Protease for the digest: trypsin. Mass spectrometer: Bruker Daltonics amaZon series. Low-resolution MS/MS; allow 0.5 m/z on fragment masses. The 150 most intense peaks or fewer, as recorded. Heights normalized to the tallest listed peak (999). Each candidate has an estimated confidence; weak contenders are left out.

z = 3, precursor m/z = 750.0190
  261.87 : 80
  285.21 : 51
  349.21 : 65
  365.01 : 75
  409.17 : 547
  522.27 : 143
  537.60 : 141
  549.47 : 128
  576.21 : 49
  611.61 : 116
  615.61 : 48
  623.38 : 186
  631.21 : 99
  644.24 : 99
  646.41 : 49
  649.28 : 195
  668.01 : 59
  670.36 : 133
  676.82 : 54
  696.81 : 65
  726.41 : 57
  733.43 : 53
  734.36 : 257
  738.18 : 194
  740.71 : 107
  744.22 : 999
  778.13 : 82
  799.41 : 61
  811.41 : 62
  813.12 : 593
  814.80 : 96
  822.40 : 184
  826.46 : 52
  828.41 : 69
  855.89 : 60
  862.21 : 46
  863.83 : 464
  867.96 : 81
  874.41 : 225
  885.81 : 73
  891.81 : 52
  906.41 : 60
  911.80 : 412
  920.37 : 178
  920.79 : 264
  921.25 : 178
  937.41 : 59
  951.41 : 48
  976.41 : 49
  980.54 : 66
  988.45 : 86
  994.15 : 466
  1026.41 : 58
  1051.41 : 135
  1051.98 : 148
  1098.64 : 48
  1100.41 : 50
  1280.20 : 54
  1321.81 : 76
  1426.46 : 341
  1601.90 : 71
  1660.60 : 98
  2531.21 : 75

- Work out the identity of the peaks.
  * 744.22 = precursor-H2O+++
* 813.12 = b15++
* 409.17 = y3+
* 994.15 = b18++
* 863.83 = b16++
* 911.80 = b17-H2O++ or b17-NH3++
* 1426.46 = b13+
* 920.79 = b17++
* 734.36 = y6-NH3+
* 649.28 = b12++
* 623.38 = y5+
* 822.40 = y7+
* 522.27 = y4+
* 1051.41 = b19++
* 740.71 = b14-H2O++ or b14-NH3++
* 644.24 = y11++
* 261.87 = y4++
* 799.41 = b8+
* 733.43 = y6-H2O+
* 576.21 = b11++
* 1098.64 = y9+
* 951.41 = y8+
* 615.61 = y10++

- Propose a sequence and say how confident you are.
  DHAGVGDFYGMFEAQTIFDK
Assignment confidence: firm
Also possible: nothing close

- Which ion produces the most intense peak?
  m/z 744.22 is assigned as precursor-H2O+++, that is, the whole peptide after loss of water.